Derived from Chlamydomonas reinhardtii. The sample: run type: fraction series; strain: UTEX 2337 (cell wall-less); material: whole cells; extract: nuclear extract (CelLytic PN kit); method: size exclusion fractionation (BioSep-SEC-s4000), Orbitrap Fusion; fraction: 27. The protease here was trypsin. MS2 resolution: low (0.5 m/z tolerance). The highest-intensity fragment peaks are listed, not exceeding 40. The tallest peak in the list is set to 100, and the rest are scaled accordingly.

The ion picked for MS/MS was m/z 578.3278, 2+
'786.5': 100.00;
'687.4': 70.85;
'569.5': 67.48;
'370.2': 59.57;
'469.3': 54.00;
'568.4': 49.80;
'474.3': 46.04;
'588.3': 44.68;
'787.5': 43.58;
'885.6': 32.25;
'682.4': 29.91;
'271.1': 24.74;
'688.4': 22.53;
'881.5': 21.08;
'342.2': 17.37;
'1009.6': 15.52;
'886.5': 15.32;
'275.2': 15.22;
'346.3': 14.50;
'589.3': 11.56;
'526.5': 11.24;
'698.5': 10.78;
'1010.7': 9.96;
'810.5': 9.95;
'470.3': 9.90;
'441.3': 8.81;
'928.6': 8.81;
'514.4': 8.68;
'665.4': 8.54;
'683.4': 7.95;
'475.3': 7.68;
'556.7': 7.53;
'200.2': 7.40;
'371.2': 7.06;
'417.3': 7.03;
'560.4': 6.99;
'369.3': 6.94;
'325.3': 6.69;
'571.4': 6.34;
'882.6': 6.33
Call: GAAAVVVNGAAGAK (very strong)
Molecular formula: C49H86N16O16
Theoretical neutral mass: 1154.6408 Da
Intensity explained: 93%
Annotated peaks: y9 786.5 | y8 687.4 | precursor-H2O 2+ 569.5 | b5 370.2 | b6 469.3 | b7 568.4 | y6 474.3 | y7 588.3 | y9 iso1 787.5 | y10 885.6 | b8 682.4 | b4 271.1 | y8 iso1 688.4 | b11 881.5 | a5 342.2 | b13 1009.6 | y10 iso1 886.5 | y3 275.2 | y4 346.3 | y7 iso1 589.3 | b13 iso1 1010.7 | b10 810.5 | b6 iso1 470.3 | a6 441.3 | y12 2+ 514.4 | b8-NH3 665.4 | b8 iso1 683.4 | y6 iso1 475.3 | b5 iso1 371.2 | y5 417.3 | y7-NH3 571.4 | b11 iso1 882.6